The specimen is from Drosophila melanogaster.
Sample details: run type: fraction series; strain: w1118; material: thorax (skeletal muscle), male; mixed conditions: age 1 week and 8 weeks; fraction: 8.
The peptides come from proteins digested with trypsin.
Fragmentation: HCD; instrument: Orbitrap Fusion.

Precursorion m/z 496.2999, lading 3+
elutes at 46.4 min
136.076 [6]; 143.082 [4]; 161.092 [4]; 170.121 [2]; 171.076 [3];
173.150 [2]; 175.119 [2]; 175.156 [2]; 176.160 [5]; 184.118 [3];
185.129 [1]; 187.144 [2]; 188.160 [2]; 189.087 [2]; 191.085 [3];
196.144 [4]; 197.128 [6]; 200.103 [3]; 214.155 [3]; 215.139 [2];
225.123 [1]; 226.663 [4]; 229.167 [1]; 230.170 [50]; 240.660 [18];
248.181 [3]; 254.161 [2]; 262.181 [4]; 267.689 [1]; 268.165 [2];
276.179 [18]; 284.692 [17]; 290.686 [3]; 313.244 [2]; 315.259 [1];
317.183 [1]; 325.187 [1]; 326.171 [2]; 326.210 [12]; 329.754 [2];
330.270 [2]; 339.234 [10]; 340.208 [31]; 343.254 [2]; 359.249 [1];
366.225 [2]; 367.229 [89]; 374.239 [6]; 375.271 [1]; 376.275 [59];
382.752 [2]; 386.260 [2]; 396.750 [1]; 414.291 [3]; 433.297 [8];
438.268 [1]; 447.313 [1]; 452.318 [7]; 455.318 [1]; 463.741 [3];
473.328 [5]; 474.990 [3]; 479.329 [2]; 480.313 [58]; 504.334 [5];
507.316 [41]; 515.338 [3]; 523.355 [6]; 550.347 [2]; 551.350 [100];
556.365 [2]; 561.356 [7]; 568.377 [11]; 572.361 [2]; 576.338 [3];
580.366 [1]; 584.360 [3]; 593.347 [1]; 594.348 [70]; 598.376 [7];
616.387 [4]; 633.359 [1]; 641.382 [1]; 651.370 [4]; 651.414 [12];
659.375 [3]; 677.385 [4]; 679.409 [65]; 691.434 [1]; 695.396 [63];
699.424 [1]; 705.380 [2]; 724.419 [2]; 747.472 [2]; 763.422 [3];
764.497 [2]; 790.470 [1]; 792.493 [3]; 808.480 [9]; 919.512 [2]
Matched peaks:
  376.275 y1 +K(tmt)
  507.316 y2 +M
  254.161 y2²⁺
  594.348 y3 +S
  695.396 y4 +T
  808.480 y5 +I
  367.229 b1 +(tmt)-H
  184.118 b1²⁺
  480.313 b2 +L
  240.660 b2²⁺
  551.350 b3 +A
  276.179 b3²⁺
  679.409 b4 +Q
  340.208 b4²⁺
  792.493 b5 +I
  396.750 b5²⁺
  359.249 y1-NH3
  576.338 y3-H2O
  677.385 y4-H2O
  790.470 y5-H2O
  919.512 y6-NH3
  438.268 b6-H2O²⁺
  339.234 a1
  452.318 a2
  523.355 a3
  651.414 a4
  764.497 a5
  161.092 TS-CO internal
  171.076 TS-H2O internal
  185.129 LA internal
  187.144 IT-CO internal
  189.087 TS internal
  197.128 IT-H2O internal
  200.103 AQ internal
  215.139 IT internal
  230.170 tag ion
Call: (tmt)-HLAQITSMK(tmt) (99%)
Calculated mass: 1485.8743 Da | Cleavages seen: 8 of 8 | Species: Drosophila melanogaster | Observed mass: 1485.878 Da